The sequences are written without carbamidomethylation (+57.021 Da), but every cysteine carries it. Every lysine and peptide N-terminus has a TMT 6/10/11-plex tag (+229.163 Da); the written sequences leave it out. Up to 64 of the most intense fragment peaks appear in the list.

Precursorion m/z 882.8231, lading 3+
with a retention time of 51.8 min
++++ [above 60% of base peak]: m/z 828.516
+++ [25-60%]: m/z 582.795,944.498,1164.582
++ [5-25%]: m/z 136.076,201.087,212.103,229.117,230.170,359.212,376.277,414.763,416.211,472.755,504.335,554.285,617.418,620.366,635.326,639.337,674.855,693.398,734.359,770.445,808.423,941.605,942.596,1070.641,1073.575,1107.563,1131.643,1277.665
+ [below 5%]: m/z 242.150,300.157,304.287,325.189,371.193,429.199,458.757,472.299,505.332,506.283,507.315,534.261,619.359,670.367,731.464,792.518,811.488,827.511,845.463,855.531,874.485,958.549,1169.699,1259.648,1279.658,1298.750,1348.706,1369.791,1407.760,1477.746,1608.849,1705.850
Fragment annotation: imm Y 136.08, AE internal 201.09, PN internal 212.10, EV internal 229.12, whole tag 230.17, IQ internal 242.15, AEV internal 300.16, IPN internal 325.19, b1 359.21, GIAE internal 371.19, y1 376.28, y5 2+ 414.76, AEVE internal 429.20, b2 472.30, y2 504.34, y3 617.42, y4 731.46, b4 734.36, y12 2+ 770.45, y5-NH3 811.49, y5 828.52, y6 941.61, b6 944.50, y7 1070.64, b7 1107.56, b8 1164.58, y8 1169.70, b9-H2O 1259.65, b9 1277.67, y9 1298.75, b10 1348.71, y10 1369.79, b11 1477.75, b13 1705.85
Suggested sequence: EIM(ox)DPLYGIAEVEIPNIQK
Confidence: 99%
Molecular formula: C114[13C]8H198N24[15N]2O36S; Theoretical neutral mass: 2645.4392 Da; Backbone bonds with an ion: 16 of 18; Protein match: Rho GTPase-activating protein 17 (Arhgap17, Q99N37); Residues: 118-136; Taxon: Rattus norvegicus; Measured neutral mass: 2645.447 Da; Order not fixed by the main ion series: M3-D4, P5-L6

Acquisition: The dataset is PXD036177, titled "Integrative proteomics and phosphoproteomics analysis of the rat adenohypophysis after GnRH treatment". The sample material stems from Rattus norvegicus. Sample details: material: adenohypophysis; multiplexed conditions: negative control and GnRH (gonadorelin) treated. Cleaved with trypsin. Spectra were recorded on Q Exactive HF using HCD fragmentation.